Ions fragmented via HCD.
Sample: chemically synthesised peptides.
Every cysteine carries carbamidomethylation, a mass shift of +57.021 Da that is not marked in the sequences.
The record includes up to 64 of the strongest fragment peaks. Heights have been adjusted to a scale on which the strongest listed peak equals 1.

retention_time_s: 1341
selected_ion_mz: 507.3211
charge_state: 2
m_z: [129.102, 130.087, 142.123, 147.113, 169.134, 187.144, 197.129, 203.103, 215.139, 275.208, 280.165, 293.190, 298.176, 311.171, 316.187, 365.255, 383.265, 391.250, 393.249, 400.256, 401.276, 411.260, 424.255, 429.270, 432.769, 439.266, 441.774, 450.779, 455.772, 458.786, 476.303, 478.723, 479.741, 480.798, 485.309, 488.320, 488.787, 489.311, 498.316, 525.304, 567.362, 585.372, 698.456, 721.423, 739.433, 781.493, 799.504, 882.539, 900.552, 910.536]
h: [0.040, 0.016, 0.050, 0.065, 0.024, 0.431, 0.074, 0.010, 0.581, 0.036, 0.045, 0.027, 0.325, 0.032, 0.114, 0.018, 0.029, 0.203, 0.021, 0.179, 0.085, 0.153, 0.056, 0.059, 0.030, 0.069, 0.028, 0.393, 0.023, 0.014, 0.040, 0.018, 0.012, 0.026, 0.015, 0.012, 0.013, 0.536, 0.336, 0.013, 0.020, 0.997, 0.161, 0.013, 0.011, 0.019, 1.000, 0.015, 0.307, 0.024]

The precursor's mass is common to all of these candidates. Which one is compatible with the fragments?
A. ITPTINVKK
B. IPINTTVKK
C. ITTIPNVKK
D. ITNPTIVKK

ITTIPNVKK, listed as C. The counts of b and y ions that match are 9 for A, 5 for B, 14 for C and 8 for D.

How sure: 0.99
Labelled peaks:
147.113: y1+
275.208: y2+
488.320: y4+
585.372: y5+
293.190: y5++
698.456: y6+
799.504: y7+
400.256: y7++
900.552: y8+
450.779: y8++
215.139: b2+
316.187: b3+
429.270: b4+
739.433: b7+
129.102: y1-H2O+
130.087: y1-NH3+
781.493: y7-H2O+
391.250: y7-H2O++
882.539: y8-H2O+
441.774: y8-H2O++
197.129: b2-H2O+
298.176: b3-H2O+
411.260: b4-H2O+
721.423: b7-H2O+
187.144: a2+
401.276: a4+
498.316: precursor-H2O++
203.103: TT internal
311.171: PNV internal
424.255: IPNV internal
439.266: PNVK internal